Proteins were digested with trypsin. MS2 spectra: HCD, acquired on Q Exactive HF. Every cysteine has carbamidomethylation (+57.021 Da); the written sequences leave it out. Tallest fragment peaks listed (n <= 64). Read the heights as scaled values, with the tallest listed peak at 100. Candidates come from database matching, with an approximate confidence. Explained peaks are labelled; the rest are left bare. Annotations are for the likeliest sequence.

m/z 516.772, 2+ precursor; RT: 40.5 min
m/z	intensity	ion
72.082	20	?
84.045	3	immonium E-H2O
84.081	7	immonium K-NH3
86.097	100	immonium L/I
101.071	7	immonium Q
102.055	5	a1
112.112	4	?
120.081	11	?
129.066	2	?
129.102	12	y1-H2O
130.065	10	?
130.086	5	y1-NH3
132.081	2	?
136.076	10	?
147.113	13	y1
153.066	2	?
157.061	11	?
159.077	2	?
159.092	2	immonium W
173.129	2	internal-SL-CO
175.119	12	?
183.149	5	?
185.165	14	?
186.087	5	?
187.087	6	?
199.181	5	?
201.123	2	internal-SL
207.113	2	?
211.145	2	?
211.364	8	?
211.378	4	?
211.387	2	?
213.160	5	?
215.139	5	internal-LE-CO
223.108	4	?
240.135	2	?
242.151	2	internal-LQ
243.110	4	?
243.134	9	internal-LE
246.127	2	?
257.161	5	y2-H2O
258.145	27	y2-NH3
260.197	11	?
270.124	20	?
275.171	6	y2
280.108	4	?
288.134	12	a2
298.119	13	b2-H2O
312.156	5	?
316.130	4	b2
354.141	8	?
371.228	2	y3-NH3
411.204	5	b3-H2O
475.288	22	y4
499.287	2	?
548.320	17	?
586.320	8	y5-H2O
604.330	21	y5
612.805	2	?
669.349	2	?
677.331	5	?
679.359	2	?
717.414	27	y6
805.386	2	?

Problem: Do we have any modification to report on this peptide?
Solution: No, there is none to report.

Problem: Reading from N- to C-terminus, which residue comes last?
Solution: Residue: lysine (K).

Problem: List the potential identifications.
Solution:
1. EWLESLQK - high, 99%

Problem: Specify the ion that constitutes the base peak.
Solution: m/z: 86.097 | Ion: immonium L/I | Description: the immonium ion of leucine or isoleucine

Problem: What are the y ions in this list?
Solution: y1, y2, y4, y5 and y6.

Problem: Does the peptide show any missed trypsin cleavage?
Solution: The peptide contains none.

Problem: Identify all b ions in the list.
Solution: b2.